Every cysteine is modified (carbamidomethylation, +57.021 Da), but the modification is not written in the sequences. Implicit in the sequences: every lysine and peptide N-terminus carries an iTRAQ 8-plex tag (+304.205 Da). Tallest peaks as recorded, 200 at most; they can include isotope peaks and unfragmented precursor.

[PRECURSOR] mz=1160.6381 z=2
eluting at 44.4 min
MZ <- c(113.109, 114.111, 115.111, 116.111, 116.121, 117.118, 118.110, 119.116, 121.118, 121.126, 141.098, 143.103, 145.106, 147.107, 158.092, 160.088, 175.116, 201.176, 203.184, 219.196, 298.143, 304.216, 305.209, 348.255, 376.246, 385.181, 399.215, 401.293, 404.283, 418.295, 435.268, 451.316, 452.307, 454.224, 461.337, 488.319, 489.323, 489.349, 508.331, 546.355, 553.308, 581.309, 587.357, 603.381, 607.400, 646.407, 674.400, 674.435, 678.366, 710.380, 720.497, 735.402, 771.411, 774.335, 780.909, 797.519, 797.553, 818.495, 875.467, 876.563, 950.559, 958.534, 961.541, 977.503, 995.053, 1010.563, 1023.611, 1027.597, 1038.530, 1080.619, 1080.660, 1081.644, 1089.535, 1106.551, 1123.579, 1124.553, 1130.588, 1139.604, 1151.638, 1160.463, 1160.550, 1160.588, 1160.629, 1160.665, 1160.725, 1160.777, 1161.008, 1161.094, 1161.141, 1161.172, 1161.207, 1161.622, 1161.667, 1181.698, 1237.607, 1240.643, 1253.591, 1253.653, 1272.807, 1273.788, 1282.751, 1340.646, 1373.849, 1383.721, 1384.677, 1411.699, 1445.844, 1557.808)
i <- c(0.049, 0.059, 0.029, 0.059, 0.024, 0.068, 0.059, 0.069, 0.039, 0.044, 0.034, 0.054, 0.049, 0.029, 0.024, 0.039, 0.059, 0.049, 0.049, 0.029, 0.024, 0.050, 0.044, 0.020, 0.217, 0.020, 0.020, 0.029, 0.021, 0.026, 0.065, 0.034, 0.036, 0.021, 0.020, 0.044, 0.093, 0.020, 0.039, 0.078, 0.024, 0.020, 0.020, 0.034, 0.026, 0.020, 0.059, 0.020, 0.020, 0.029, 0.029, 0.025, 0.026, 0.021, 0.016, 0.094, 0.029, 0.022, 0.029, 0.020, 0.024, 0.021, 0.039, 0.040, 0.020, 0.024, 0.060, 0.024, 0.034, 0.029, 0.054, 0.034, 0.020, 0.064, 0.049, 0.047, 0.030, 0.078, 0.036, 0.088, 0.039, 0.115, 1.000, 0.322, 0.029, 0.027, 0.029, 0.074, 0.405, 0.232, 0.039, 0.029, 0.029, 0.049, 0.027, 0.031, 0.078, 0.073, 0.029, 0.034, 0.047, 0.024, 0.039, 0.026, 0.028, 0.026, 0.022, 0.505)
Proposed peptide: ALGGASGGYTTGPEPLVSLLR 0.99
Modifications: only the fixed ones
Elemental formula: C96[13C]7H170N27[15N]O32
Error: -5.4 ppm
Share of listed intensity explained: 22%
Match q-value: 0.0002
Protein: 2-amino-3-ketobutyrate coenzyme A ligase, mitochondrial (Gcat, O88986)
Neutral mass: 2319.262 Da
Order taken from the database: L2-G3, A5-Y9, P13-E14, P15-V17
What each peak is:
175.12  y1 +R
401.29  y3 +LL
488.32  y4 +S
797.52  y7 +PLV
1023.61  y9 +PE
1080.66  y10 +G
1181.70  y11 +T
1282.75  y12 +T
376.25  b1 +A
546.36  b3 +LG
603.38  b4 +G
1139.60  b10
1240.64  b11 +T
158.09  y1-NH3
771.41  y15-H2O^2+
348.26  a1
461.34  a2
1151.64  p-H2O^2+
113.11  reporter ion
114.11  reporter ion
115.11  reporter ion
116.11  reporter ion
116.12  reporter ion
117.12  reporter ion
118.11  reporter ion
119.12  reporter ion
121.12  reporter ion

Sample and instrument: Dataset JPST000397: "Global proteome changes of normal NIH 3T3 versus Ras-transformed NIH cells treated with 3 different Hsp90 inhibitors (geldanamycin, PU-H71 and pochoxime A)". The sample material stems from Mus musculus. Sample conditions: material: cultured fibroblast cells; time: 24 h treatment; medium: DMEM with 10% fetal bovine serum; mixed in run: normal NIH-3T3 and Ras-transformed NIH-3T3 cells treated with vehicle (DMSO), geldanamycin, PU-H71 or pochoxime A. The peptides result from digestion with trypsin. Spectra were acquired on TripleTOF 5600.